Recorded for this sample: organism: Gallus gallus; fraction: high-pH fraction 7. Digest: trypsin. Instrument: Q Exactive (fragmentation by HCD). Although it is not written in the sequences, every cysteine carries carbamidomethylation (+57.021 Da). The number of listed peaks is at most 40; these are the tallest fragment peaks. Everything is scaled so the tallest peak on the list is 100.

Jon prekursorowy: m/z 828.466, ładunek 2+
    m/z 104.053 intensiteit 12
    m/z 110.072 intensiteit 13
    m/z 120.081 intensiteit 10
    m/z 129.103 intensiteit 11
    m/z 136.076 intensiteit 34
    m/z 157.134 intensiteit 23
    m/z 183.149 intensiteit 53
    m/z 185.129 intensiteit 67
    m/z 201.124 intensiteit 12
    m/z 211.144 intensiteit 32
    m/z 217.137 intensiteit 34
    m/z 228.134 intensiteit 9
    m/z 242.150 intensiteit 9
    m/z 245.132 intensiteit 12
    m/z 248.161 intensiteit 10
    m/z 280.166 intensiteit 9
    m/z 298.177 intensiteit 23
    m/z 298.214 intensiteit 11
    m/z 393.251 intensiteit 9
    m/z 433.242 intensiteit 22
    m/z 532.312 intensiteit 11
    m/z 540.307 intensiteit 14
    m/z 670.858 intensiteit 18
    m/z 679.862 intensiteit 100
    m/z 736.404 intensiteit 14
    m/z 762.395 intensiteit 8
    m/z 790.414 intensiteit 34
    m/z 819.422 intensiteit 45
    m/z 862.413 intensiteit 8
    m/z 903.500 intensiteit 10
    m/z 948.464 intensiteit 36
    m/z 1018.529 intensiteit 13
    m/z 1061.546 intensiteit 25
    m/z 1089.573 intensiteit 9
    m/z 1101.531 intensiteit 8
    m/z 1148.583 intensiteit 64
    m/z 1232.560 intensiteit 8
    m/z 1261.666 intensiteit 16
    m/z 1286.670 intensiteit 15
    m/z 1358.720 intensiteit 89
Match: ALIPLSLEGTEVGQTK
Reliability: 99%
Modified residues: none
Molecular formula: C73H126N18O25
Explained intensity: 74%
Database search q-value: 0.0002
Protein: Protein unc-45 homolog A (UNC45A, A0A1D5P9T4)
Position in protein: 678-693
Species: Gallus gallus
Precursor neutral mass: 1654.917 Da
Matched peaks:
    m/z 104.053 intensiteit 12 = unassigned
    m/z 110.072 intensiteit 13 = unassigned
    m/z 120.081 intensiteit 10 = unassigned
    m/z 129.103 intensiteit 11 = y1-H2O
    m/z 136.076 intensiteit 34 = unassigned
    m/z 157.134 intensiteit 23 = a2
    m/z 183.149 intensiteit 53 = int. IP-CO
    m/z 185.129 intensiteit 67 = b2
    m/z 201.124 intensiteit 12 = int. LS
    m/z 211.144 intensiteit 32 = int. IP
    m/z 217.137 intensiteit 34 = unassigned
    m/z 228.134 intensiteit 9 = unassigned
    m/z 242.150 intensiteit 9 = unassigned
    m/z 245.132 intensiteit 12 = unassigned
    m/z 248.161 intensiteit 10 = y2
    m/z 280.166 intensiteit 9 = int. PLS-H2O
    m/z 298.177 intensiteit 23 = int. PLS
    m/z 298.214 intensiteit 11 = b3
    m/z 393.251 intensiteit 9 = unassigned
    m/z 433.242 intensiteit 22 = y4
    m/z 532.312 intensiteit 11 = y5
    m/z 540.307 intensiteit 14 = int. PLSLE
    m/z 670.858 intensiteit 18 = y13-H2O++
    m/z 679.862 intensiteit 100 = y13++
    m/z 736.404 intensiteit 14 = y14++
    m/z 762.395 intensiteit 8 = y7
    m/z 790.414 intensiteit 34 = unassigned
    m/z 819.422 intensiteit 45 = y8
    m/z 862.413 intensiteit 8 = unassigned
    m/z 903.500 intensiteit 10 = unassigned
    m/z 948.464 intensiteit 36 = y9
    m/z 1018.529 intensiteit 13 = unassigned
    m/z 1061.546 intensiteit 25 = y10
    m/z 1089.573 intensiteit 9 = unassigned
    m/z 1101.531 intensiteit 8 = unassigned
    m/z 1148.583 intensiteit 64 = y11
    m/z 1232.560 intensiteit 8 = unassigned
    m/z 1261.666 intensiteit 16 = y12
    m/z 1286.670 intensiteit 15 = unassigned
    m/z 1358.720 intensiteit 89 = y13